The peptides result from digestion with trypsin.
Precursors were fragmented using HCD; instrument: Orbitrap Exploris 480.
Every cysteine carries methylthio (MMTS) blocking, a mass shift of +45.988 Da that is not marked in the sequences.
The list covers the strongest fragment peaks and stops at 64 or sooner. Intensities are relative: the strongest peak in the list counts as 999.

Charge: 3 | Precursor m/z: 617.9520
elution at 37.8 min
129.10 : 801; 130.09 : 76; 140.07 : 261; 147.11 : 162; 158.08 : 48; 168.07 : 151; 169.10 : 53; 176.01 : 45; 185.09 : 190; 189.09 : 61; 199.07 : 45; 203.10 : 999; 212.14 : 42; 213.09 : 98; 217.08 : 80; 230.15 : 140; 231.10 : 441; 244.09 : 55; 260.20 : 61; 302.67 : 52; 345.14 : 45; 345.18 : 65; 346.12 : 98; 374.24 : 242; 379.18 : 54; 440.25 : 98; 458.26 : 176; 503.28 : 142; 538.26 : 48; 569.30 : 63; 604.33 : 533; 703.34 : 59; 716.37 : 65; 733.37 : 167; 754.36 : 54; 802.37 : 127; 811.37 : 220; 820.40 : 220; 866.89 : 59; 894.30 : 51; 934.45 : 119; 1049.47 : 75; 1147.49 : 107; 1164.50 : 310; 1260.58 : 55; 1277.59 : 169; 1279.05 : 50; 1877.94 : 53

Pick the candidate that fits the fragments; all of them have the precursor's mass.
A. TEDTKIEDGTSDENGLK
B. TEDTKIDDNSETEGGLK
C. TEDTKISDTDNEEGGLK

Option B.

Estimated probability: 99%
Fragment matches: a2 (203.10), y1-H2O (129.10), y6 (604.33), b2 (231.10), y11 (1164.50), y4 (374.24), y8 (820.40), y15++ (811.37), internal DTKI (458.26), y12 (1277.59), y7 (733.37), y1 (147.11), y5 (503.28), internal TK (230.15), y15-H2O++ (802.37), y9 (934.45), b3 (346.12), b2-H2O (213.09), internal DT (217.08), y1-NH3 (130.09), y10 (1049.47), internal DTK (345.18), internal DT-CO (189.09), y2 (260.20), y16-H2O++ (866.89), y13++ (703.34), internal EGG (244.09), y6++ (302.67), internal DT-H2O (199.07), internal TEGG (345.14), internal TK-H2O (212.14)